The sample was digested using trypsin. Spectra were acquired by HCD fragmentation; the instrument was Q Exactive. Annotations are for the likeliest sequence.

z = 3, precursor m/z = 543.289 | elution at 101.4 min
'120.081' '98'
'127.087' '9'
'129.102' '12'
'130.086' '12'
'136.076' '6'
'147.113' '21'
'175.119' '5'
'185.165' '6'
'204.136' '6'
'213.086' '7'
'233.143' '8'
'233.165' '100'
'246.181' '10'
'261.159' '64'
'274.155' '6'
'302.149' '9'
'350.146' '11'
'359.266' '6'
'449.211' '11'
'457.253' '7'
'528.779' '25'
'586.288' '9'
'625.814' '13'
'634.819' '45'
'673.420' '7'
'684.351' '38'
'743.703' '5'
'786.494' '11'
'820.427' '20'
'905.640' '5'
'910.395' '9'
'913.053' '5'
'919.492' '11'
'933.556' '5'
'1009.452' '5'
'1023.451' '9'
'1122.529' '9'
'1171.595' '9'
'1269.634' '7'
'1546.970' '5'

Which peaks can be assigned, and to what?
* 120.081 = F immonium
* 129.102 = y1-H2O
* 130.086 = y1-NH3
* 147.113 = y1
* 213.086 = int(PD)
* 233.165 = a2
* 246.181 = y2
* 261.159 = b2
* 350.146 = int(PDH)
* 359.266 = y3
* 449.211 = int(VPDH)
* 528.779 = y9²⁺
* 586.288 = y10²⁺
* 625.814 = y11-H2O²⁺
* 634.819 = y11²⁺
* 684.351 = y12²⁺
* 820.427 = y7
* 919.492 = y8

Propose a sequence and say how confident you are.
FLVPDHVNMSELVK [high, 99%]

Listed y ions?
y1, y2, y3, y7, y8, y9, y10, y11 and y12.